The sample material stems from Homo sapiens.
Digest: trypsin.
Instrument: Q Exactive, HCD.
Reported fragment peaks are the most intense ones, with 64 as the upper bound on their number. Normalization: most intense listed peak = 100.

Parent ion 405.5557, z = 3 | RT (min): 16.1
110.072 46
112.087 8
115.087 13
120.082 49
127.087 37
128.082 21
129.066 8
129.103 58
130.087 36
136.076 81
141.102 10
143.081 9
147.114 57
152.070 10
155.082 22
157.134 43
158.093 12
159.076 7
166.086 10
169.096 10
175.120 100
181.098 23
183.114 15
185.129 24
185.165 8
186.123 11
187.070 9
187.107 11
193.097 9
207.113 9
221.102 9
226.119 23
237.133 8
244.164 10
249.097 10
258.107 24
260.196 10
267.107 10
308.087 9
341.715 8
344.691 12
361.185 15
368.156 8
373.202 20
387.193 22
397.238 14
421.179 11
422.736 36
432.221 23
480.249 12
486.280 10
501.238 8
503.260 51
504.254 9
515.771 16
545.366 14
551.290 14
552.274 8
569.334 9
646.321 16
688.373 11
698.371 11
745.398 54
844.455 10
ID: LAADVGK[+57.0215]AGAER
Assignment confidence: very likely, 90%
Mods: carbamidomethylation on K7 | Formula: C50H87N17O18 | Theoretical neutral mass: 1213.6415 Da | Share of listed intensity explained: 36% | Cleavages seen: 9 of 11 | Organism: Homo sapiens | Order not fixed by the main ion series: G9-E11
Peak assignments: Imm-R-NH3 (112.087), a2+ (157.134), y1-NH3+ (158.093), y1+ (175.120), b2+ (185.129), internal-AAD (258.107), y6++ (344.691), y7++ (373.202), y8++ (422.736), y4+ (432.221), y9++ (480.249), y5+ (503.260), y10++ (515.771), y11++ (551.290), y6+ (688.373), y7+ (745.398), y8+ (844.455)